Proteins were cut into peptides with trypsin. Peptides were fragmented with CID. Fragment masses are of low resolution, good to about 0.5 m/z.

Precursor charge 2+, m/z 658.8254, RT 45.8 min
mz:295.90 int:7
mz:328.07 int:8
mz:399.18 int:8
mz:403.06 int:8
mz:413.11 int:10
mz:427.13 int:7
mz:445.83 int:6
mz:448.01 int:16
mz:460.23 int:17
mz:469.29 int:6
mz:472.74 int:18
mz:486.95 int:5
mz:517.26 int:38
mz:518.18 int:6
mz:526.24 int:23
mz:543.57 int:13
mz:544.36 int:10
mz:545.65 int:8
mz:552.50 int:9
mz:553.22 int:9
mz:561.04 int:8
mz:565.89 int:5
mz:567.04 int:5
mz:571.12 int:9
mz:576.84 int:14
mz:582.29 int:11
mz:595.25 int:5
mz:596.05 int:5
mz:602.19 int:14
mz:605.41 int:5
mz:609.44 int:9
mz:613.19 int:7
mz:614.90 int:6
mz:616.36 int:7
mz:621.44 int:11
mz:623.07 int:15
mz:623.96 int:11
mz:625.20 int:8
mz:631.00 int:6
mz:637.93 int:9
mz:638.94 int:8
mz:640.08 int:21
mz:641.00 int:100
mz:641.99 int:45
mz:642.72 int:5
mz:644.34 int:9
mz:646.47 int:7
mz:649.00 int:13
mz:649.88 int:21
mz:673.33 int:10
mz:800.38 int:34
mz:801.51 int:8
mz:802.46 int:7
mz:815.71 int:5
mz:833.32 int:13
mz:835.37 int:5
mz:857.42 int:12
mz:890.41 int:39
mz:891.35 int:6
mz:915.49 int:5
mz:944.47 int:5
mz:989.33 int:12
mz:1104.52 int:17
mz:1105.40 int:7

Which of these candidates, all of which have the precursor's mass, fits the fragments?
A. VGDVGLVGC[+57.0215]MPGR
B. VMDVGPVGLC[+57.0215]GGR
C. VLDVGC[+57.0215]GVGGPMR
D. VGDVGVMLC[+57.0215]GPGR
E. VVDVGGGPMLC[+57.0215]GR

Best fit: C
b and y ion matches: 4 for A, 3 for B, 17 for C, 1 for D and 2 for E.

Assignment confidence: near certain
Peaks accounted for: a4 399.18; y3 403.06; b4 427.13; y9++ 445.83; y4 460.23; y5 517.26; y5 isotope 518.18; y12++ 609.44; y6 616.36; b6 644.34; p-H2O++ 649.88; y7 673.33; b8 800.38; b8 isotope 801.51; y8 833.32; b9 857.42; y9 890.41; y9 isotope 891.35; y10 989.33; y11 1104.52; y11 isotope 1105.40